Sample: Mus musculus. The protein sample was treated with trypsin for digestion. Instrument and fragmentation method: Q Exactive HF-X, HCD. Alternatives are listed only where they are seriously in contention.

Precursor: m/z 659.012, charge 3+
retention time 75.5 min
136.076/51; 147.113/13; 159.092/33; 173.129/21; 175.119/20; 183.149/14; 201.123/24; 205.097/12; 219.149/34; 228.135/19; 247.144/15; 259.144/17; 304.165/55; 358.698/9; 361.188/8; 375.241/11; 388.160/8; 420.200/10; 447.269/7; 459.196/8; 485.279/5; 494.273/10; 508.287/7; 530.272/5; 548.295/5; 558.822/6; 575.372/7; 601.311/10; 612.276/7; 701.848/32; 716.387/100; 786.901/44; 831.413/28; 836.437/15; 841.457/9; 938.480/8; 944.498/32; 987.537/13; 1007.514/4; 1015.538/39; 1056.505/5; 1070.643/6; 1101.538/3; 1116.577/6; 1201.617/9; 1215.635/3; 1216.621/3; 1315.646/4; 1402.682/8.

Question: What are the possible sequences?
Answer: VGFVGISNWALDPAKMNR - 99%

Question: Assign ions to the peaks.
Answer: 716.387 is y6, 304.165 is b3, 786.901 is y14^2, 1015.538 is y9, 219.149 is int(FV-28), 159.092 is immonium W, 701.848 is y12^2, 944.498 is y8, 831.413 is y7, 201.123 is int(IS), 173.129 is int(IS-28), 175.119 is y1, 836.437 is y15^2, 247.144 is int(FV), 205.097 is int(GF), 601.311 is y10^2, 420.200 is y3, 358.698 is y6^2, 1201.617 is y10, 388.160 is int(SNW), 361.188 is int(GFVG), 938.480 is y17^2, 1402.682 is y12, 459.196 is int(SNWA), 548.295 is y4, 1315.646 is y11

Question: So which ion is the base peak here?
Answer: The ion y6 gives the peak at m/z 716.387; it corresponds to the last 6 residues (PAKMNR), charge 1+.

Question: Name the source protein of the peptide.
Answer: E3 ubiquitin-protein ligase RNF213 (Rnf213, E9Q555), residues 2840 to 2857.

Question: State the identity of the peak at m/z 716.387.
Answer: At m/z 716.387 the ion is y6, which denotes the last 6 residues (PAKMNR), charge 1+.